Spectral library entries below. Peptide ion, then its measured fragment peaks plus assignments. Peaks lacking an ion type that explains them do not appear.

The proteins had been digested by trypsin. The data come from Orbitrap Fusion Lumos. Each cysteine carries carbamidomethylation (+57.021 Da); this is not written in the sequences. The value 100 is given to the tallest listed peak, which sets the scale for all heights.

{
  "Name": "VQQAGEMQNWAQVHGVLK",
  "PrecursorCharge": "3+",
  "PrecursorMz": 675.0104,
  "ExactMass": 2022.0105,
  "Mz": [101.071, 129.102, 147.113, 159.091, 187.071, 211.107, 228.134, 240.097, 258.107, 260.196, 356.193, 416.286, 553.347, 652.414, 763.449, 780.476, 798.898, 851.509, 1037.588, 1151.630, 1262.668, 1279.688, 1667.826, 1777.874],
  "i": [17.58, 16.00, 20.63, 32.98, 21.35, 35.84, 72.80, 15.23, 19.58, 24.99, 19.08, 44.43, 64.36, 34.50, 15.16, 38.82, 15.17, 100.00, 55.47, 58.50, 35.67, 24.54, 18.97, 60.01],
  "assignment": ["immonium Q", "y1-H2O", "y1", "immonium W", "internal GE", "b2-NH3", "b2", "internal AGE-H2O", "internal AGE", "y2", "b3", "y4", "y5", "y6", "y7-NH3", "y7", "y14++", "y8", "y9", "y10", "y11-NH3", "y11", "y15", "y16-H2O"]
}
P(correct): 0.99

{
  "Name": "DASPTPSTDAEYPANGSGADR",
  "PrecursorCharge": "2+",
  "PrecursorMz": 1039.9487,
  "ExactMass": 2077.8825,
  "Mz": [171.112, 175.118, 181.097, 185.092, 187.071, 199.107, 268.129, 286.139, 400.195, 401.167, 472.204, 505.241, 562.255, 601.246, 676.301, 804.360, 827.355, 844.389, 1007.449, 1136.497, 1207.535, 1322.559, 1423.599, 1607.690],
  "i": [12.76, 11.29, 3.38, 7.10, 4.18, 9.81, 10.77, 7.66, 4.06, 15.31, 9.16, 5.45, 6.24, 10.76, 8.44, 9.63, 6.31, 100.00, 47.53, 13.04, 25.81, 17.43, 10.87, 35.60],
  "assignment": ["internal PT-CO", "y1", "internal PT-H2O", "internal SP", "b2", "internal PT", "internal SPT-H2O", "internal SPT", "y4-H2O", "internal PSTD", "b5", "y5", "y6", "internal PSTDAE", "y7", "y16++", "y9-NH3", "y9", "y10", "y11", "y12", "y13", "y14", "y16"]
}
P(correct): 0.99

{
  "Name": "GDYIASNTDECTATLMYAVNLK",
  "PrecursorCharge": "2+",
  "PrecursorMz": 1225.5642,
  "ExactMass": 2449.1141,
  "Mz": [129.102, 136.076, 147.113, 260.196, 285.157, 308.123, 336.119, 357.215, 366.149, 374.240, 421.209, 449.198, 473.308, 492.243, 520.242, 544.340, 707.407, 838.463, 951.532, 1052.575, 1123.622, 1384.673, 1513.723],
  "i": [5.75, 100.00, 7.70, 11.43, 5.08, 6.29, 70.61, 10.76, 6.48, 39.50, 8.09, 6.81, 21.85, 5.58, 8.61, 32.10, 28.03, 29.08, 16.82, 18.79, 10.37, 7.79, 7.24],
  "assignment": ["y1-H2O", "immonium Y", "y1", "y2", "internal AVN", "a3", "b3", "y3-NH3", "internal MYA", "y3", "a4", "b4", "y4", "a5", "b5", "y5", "y6", "y7", "y8", "y9", "y10", "y12", "y13"]
}
P(correct): 0.99

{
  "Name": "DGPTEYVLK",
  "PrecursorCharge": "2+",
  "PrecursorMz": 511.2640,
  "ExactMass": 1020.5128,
  "Mz": [129.102, 130.086, 136.076, 145.061, 147.112, 171.112, 173.056, 199.108, 260.196, 359.264, 394.163, 444.746, 522.327, 651.367, 752.419, 849.470],
  "i": [21.22, 23.74, 6.56, 15.42, 39.17, 6.66, 8.51, 7.87, 33.31, 7.45, 8.91, 8.62, 26.07, 32.79, 76.46, 100.00],
  "assignment": ["y1-H2O", "y1-NH3", "immonium Y", "a2", "y1", "internal PT-CO", "b2", "internal PT", "y2", "y3", "internal TEY", "y8-H2O++", "y4", "y5", "y6", "y7"]
}
P(correct): 0.99